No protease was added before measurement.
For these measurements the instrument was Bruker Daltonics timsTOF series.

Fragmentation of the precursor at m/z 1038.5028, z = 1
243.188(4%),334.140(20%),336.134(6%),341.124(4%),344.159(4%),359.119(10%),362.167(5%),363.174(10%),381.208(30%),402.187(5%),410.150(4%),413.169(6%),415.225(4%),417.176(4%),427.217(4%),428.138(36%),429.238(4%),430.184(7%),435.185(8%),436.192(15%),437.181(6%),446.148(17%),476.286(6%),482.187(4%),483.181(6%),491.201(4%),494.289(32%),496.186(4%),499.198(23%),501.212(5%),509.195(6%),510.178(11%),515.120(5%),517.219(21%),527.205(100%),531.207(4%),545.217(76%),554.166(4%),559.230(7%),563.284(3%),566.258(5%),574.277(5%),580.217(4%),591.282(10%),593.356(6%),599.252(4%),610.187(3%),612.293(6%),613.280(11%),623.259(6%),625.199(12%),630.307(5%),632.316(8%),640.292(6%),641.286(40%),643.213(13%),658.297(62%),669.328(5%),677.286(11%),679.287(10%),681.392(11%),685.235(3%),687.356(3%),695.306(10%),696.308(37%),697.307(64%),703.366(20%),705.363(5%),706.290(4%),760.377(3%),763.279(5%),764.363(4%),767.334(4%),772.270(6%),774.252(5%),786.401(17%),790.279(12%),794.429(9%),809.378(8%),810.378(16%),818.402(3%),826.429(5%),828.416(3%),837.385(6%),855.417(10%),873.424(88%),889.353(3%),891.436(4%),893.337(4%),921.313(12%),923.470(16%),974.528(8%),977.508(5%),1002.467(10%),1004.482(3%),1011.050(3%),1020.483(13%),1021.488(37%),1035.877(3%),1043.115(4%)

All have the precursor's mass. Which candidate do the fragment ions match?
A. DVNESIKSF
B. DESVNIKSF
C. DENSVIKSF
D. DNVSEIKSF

C

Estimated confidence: confident
Peak annotations: 359.12 b(3)+, 381.21 y(3)+, 428.14 b(4)-H2O+, 430.18 internal ENSV, 446.15 b(4)+, 476.29 y(4)-H2O+, 494.29 y(4)+, 517.22 a(5)+, 527.21 b(5)-H2O+, 545.22 b(5)+, 593.36 y(5)+, 630.31 a(6)+, 640.29 b(6)-H2O+, 641.29 b(6)-NH3+, 658.30 b(6)+, 786.40 b(7)+, 794.43 y(7)+, 855.42 b(8)-H2O+, 873.42 b(8)+, 923.47 y(8)+, 1020.48 precursor-H2O+, 1021.49 precursor-NH3+